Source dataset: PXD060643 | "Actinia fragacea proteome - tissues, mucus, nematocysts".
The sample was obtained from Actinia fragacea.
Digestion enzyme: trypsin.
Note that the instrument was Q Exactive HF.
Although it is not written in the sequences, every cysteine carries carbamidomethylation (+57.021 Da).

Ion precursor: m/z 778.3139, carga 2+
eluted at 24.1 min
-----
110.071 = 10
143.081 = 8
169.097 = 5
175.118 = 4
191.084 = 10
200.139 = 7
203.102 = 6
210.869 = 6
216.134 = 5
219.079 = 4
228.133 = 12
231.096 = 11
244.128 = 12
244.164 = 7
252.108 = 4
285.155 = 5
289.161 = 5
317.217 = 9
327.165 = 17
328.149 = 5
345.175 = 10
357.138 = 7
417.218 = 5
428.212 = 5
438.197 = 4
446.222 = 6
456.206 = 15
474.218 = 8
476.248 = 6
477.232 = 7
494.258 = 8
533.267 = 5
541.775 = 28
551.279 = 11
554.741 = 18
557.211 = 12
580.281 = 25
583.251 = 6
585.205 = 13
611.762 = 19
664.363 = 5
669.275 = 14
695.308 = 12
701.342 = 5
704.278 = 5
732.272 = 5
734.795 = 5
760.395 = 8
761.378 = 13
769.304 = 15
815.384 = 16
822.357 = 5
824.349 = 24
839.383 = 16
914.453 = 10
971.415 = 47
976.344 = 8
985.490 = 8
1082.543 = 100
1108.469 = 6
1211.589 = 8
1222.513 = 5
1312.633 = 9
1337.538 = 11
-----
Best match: SMDGGHFEDYQGGR, 99%
Modified residues: none | Elemental formula: C64H90N20O24S | Calculated mass: 1554.6158 Da | Precursor error: -1.6 ppm | Intensity explained: 40% | Bond coverage: 12 of 13 | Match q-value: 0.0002 | Measured neutral mass: 1554.613 Da | Termini: one end was not made by the enzyme | Order not fixed by the main ion series: none
What each peak is: 175.118 y1 +R, 289.161 y3 +GG, 417.218 y4 +Q, 580.281 y5 +Y, 695.308 y6 +D, 824.349 y7 +E, 971.415 y8 +F, 1108.469 y9 +H, 554.741 y9^2, 583.251 y10^2 +G, 1222.513 y11 +G, 611.762 y11^2, 1337.538 y12 +D, 669.275 y12^2, 734.795 y13^2 +M, 219.079 b2 +SM, 585.205 b6, 732.272 b7 +F, 976.344 b9 +ED, 191.084 a2, 557.211 a6, 704.278 a7, 769.304 prec-18^2, 252.108 int(GGH), 110.071 immonium H